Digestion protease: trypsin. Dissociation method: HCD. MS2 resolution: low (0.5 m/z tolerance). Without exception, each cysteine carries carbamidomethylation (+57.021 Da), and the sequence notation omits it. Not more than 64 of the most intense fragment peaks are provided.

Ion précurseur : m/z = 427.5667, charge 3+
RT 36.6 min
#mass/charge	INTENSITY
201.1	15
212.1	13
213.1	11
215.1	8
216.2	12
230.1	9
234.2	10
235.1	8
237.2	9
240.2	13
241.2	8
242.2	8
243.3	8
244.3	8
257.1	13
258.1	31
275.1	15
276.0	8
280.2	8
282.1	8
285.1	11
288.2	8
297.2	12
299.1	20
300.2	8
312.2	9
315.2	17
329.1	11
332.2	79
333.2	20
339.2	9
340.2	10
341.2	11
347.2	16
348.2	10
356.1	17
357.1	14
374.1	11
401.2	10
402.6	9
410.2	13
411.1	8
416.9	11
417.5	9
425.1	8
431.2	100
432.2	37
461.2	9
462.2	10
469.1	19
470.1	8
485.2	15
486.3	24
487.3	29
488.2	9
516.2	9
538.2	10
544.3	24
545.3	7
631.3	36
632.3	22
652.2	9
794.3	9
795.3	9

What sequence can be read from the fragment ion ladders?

The precursor sits at m/z 427.5667 with charge 3+, so the neutral mass is 1279.678 Da.

y series, C-terminal residue first, counted from water plus a proton (19.018):
y2 275.1: +256.1 = possibly K/Q + K/Q
y3 332.2: +57.1 = G
y4 431.2: +99.0 = V
y5 544.3: +113.1 = L/I
y6 631.3: +87.0 = S
y7 794.3: +163.0 = Y
Mass difference, last y ion to MH+: 486.4 = a gap of unknown composition

b series read N-terminus first; origin at a proton (1.007):
b 374.1: +373.1 = a gap of unknown composition
b 487.3: +113.2 = L/I

So far the sequence reads [gap 373.1]LYSLVG[gap 256.1], with masses in place of the unread parts. Any L could be I.

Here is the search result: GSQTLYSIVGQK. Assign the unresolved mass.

GSQT accounts for the 373.1 gap (calc. 373.160).
QK accounts for the 256.1 gap (calc. 256.154).
Whole peptide: calculated 1279.677 Da, measured 1279.678.

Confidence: confident
Annotated peaks: 275.1 is y2 +QK | 332.2 is y3 +G | 431.2 is y4 +V | 544.3 is y5 +I | 631.3 is y6 +S | 794.3 is y7 +Y | 374.1 is b4 | 487.3 is b5 +L | 257.1 is y2-H2O | 258.1 is y2-NH3 | 356.1 is b4-H2O | 432.2 is y4 M+1 | 488.2 is b5 M+1 | 545.3 is y5 M+1